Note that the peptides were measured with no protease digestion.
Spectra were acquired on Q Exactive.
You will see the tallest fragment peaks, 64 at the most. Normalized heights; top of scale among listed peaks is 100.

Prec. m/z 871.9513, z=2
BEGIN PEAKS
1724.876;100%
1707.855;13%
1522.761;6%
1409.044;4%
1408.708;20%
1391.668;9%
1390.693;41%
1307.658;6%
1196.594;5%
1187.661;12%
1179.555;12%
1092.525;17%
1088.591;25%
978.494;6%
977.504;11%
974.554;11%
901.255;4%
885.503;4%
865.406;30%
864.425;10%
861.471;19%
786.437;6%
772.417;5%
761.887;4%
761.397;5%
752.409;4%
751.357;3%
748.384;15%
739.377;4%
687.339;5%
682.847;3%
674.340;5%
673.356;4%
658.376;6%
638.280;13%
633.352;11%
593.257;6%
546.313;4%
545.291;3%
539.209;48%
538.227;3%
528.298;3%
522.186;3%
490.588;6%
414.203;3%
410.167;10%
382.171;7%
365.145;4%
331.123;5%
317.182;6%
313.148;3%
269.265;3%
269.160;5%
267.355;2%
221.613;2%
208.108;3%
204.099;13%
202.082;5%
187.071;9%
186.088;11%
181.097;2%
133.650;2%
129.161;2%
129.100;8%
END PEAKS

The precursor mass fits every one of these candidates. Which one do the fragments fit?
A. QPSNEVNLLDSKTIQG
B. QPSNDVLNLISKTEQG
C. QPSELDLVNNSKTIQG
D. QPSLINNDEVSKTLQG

The answer is A. The number of matched b and y ions is 9 for A, 2 for B, 4 for C and 5 for D.

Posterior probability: 0.99
Marked peaks: 539.209 is b5-NH3 | 865.406 is b8-NH3 | 1088.591 is y10 | 1408.708 is b13-H2O | 861.471 is y8 | 1092.525 is b10-H2O | 748.384 is y7 | 204.099 is y2 | 638.280 is b6-NH3 | 1179.555 is b11-H2O | 1187.661 is y11 | 633.352 is y6 | 974.554 is y9 | 186.088 is y2-H2O | 977.504 is b9-H2O | 410.167 is b4-NH3 | 864.425 is b8-H2O | 187.071 is y2-NH3 | 1522.761 is b14-NH3 | 317.182 is y3 | 978.494 is b9-NH3 | 1307.658 is b12-H2O | 331.123 is internal SNE | 202.082 is internal SN | 761.397 is b14-H2O^2+ | 761.887 is b14-NH3^2+ | 538.227 is b5-H2O | 208.108 is b2-H2O | 313.148 is b3